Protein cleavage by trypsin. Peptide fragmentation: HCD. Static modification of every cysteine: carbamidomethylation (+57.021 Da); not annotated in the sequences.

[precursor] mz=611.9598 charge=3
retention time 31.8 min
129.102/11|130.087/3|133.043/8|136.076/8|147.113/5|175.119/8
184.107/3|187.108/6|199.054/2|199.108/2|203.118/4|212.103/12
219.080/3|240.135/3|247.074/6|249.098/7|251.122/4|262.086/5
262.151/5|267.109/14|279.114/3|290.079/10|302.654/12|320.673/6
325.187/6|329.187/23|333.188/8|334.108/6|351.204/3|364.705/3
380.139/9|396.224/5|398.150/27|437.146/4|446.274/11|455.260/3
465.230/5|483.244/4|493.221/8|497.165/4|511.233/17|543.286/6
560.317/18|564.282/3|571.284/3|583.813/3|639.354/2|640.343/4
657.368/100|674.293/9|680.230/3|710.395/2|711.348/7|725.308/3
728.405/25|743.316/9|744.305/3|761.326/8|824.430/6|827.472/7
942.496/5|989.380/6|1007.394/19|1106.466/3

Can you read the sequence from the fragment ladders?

Precursor m/z = 611.9598, charge = 3+, neutral mass = 1832.858 Da.

y series read C-terminus first; origin at water plus a proton (19.018):
y1 175.119: +156.101 = R
y2 262.151: +87.032 = S
y3 333.188: +71.037 = A
y4 446.274: +113.086 = L/I
y5 560.317: +114.043 = N
y6 657.368: +97.051 = P
y7 728.405: +71.037 = A
y8 827.472: +99.067 = V
y9 942.496: +115.024 = D
Between the last y ion and the whole peptide (MH+): 891.37 = an open gap

b fragments, read from the N-terminus, starting with one proton (1.007):
b2 267.109: +266.102 = tentatively E + H, order unknown
b3 398.150: +131.041 = M
b4 511.233: +113.083 = L/I
b5 674.293: +163.060 = Y
b6 761.326: +87.033 = S
b8 1007.394: +246.068 = tentatively D + M, order unknown
b9 1106.466: +99.072 = V

Across the two ladders, b 761.326 to the complement of y 942.496: 131.05 = M

Combined: <266.102>MLYSMDVAPNLASR. These steps give only the mass of each gap. Leu and Ile weigh the same, so both are written L.

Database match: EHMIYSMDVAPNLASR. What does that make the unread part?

266.102 Da is EH, whose residues add up to 266.102.
Its calculated mass is 1832.855 Da, and the precursor gives 1832.858.

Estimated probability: 0.99
Identified fragments:
y6 657.368
b3 398.150
y7 728.405
y6(2+) 329.187
b8 1007.394
y5 560.317
b4 511.233
b2 267.109
internal PN 212.103
y4 446.274
b3-H2O 380.139
b5 674.293
b6-H2O 743.316
y1 175.119
y3 333.188
b6 761.326
immonium Y 136.076
b4-H2O 493.221
y8 827.472
b2-H2O 249.098
b8-H2O 989.380
internal MD 247.074
y6-NH3(2+) 320.673
internal SMD 334.108
y5-NH3 543.286
internal PNL 325.187
y9 942.496
y2 262.151
internal APNL 396.224
y6-NH3 640.343
internal SM 219.080
internal PN-CO 184.107
y7(2+) 364.705
b9 1106.466
y6-H2O 639.354
y7-H2O 710.395
Probably co-isolated: CEFQDACVLFCEKK (3+, m/z 611.94): y1 147.113, b2 290.079, b3 437.146, y4 564.282, b5 680.230, y5 711.348, y6 824.430